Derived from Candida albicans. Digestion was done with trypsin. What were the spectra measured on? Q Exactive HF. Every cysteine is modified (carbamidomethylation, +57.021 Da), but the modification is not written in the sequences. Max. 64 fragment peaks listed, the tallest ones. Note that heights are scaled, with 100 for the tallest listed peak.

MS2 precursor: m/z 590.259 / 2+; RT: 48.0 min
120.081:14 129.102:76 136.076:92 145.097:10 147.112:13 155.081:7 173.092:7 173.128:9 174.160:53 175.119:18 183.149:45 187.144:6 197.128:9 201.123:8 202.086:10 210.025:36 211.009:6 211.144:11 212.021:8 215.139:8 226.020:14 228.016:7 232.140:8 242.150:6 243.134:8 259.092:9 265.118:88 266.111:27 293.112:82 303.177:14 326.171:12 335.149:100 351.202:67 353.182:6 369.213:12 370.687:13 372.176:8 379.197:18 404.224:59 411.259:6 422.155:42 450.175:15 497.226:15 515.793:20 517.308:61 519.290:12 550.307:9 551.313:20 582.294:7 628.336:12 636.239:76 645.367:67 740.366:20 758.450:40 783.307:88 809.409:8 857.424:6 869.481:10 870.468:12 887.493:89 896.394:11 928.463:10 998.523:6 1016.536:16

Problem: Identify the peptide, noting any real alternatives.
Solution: EGPIFGEN(deam)CR
ID confidence: very high
Other possibilities: none in contention

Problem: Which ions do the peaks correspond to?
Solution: 175.12 (y1+), 335.15 (y2+), 450.18 (y3+), 636.24 (y5+), 783.31 (y6+), 896.39 (y7+), 497.23 (y8++), 266.11 (b3-H2O+), 379.20 (b4-H2O+), 120.08 (F immonium)

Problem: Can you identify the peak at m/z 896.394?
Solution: Identity of m/z 896.394: y7+ - the last 7 residues (IFGENCR), charge 1+.

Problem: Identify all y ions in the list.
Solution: y1, y2, y3, y5, y6, y7 and y8.

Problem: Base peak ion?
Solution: Assignment for m/z 335.149: y2+, i.e. the last 2 residues (CR), charge 1+.

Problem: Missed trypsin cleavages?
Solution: No site was missed.